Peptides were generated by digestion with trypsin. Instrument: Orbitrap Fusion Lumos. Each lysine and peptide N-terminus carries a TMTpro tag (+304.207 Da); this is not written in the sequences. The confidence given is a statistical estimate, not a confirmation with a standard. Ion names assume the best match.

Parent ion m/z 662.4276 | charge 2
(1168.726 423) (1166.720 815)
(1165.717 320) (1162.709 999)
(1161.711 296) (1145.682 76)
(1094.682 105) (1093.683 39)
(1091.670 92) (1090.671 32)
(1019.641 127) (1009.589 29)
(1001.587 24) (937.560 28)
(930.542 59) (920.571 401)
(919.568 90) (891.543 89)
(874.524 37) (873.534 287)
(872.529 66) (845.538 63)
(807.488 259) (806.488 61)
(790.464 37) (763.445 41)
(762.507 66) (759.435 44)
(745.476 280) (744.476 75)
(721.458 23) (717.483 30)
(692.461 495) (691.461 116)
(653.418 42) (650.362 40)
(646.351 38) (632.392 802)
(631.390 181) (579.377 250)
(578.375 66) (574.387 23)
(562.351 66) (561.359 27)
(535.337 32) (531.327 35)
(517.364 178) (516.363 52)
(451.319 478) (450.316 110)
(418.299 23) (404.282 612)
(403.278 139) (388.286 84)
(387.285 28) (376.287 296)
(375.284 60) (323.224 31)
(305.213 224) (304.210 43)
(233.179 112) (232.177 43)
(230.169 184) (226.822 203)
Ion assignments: 451.319 = y1+; 579.377 = y3+; 692.461 = y4+; 807.488 = y5+; 920.571 = y6+; 404.282 = b1+; 517.364 = b2+; 632.392 = b3+; 745.476 = b4+; 873.534 = b6+; 562.351 = y3-NH3+; 790.464 = y5-NH3+; 376.287 = a1+; 717.483 = a4+; 845.538 = a6+; 653.418 = p-H2O++; 305.213 = intact tag
Call: VLN[+0.9840]LAGK
Conf.: confident, 98%
Alternatives: none close
Mods: deamidation on N3; Elemental formula: C48[13C]14H108N10[15N]4O16; Calculated mass: 1322.8419 Da; Share of listed intensity explained: 46%; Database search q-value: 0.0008; Protein: Heptosyltransferase (Bd2366, Q6MKM2); Precursor neutral mass: 1322.841 Da; Residues whose order the peaks leave open: A5-G6